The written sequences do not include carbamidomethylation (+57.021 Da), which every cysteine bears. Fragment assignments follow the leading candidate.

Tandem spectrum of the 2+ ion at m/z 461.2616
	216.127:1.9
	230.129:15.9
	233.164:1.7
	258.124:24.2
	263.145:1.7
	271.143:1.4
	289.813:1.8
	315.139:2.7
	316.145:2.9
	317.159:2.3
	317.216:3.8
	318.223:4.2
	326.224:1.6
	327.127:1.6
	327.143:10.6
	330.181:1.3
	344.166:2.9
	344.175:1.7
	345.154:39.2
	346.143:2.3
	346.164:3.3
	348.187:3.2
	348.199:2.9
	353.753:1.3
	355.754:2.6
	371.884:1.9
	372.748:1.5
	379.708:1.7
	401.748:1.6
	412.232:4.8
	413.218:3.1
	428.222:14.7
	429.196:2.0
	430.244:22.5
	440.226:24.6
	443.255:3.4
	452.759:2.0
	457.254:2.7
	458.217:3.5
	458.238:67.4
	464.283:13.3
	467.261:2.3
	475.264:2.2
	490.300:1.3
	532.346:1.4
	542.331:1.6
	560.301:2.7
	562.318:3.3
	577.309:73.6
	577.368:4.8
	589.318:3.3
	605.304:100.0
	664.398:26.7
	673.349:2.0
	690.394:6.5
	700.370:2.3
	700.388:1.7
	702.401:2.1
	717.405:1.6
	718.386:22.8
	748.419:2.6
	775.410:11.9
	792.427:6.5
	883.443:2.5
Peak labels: 317.216 y3; 464.283 y4; 458.238 b4; 605.304 b5; 718.386 b6; 775.410 b7; 440.226 b4-H2O; 700.388 b6-H2O; 430.244 a4; 577.309 a5; 690.394 a6
Proposed peptide: MLVNFLGK (very weak, 30%)

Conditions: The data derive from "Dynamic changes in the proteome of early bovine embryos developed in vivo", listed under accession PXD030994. The sample originates from Bos taurus. Sample details: strain: Holstein (donor dams); material: pooled embryos; setting: developed in vivo; time: 8-12 cell stage. The protease used was trypsin. The spectra were recorded on timsTOF Pro.